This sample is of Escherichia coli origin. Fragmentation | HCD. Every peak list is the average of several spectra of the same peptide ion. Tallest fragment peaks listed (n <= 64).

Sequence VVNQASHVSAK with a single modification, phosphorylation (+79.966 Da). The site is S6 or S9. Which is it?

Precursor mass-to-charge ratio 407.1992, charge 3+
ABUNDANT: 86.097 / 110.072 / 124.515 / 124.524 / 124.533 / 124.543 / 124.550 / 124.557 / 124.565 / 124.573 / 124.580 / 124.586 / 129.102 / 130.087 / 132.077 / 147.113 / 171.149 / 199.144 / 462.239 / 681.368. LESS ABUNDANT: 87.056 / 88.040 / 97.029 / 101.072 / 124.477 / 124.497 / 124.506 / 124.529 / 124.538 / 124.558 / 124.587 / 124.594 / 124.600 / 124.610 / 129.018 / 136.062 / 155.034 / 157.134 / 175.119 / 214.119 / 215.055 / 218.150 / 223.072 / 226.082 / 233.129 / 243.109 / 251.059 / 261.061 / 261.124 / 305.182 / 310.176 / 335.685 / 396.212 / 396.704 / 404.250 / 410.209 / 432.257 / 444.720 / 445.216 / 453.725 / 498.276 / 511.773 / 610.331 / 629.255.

The site turns out to be S6: VVNQAS(ph)HVSAK. Take y3 at 305.182 and y4 at 404.250: this evidence fits S6 and not S9.

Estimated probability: 98%
Fragment assignments: 171.15 a2 | 681.37 y7-H3PO4 | 129.10 y1-H2O | 147.11 y1 | 110.07 immonium H | 199.14 b2 | 130.09 y1-NH3 | 462.24 y9-H3PO4++ | 305.18 y3 | 87.06 immonium N | 218.15 y2 | 610.33 y6-H3PO4 | 404.25 y4 | 101.07 immonium Q | 511.77 y10-H3PO4++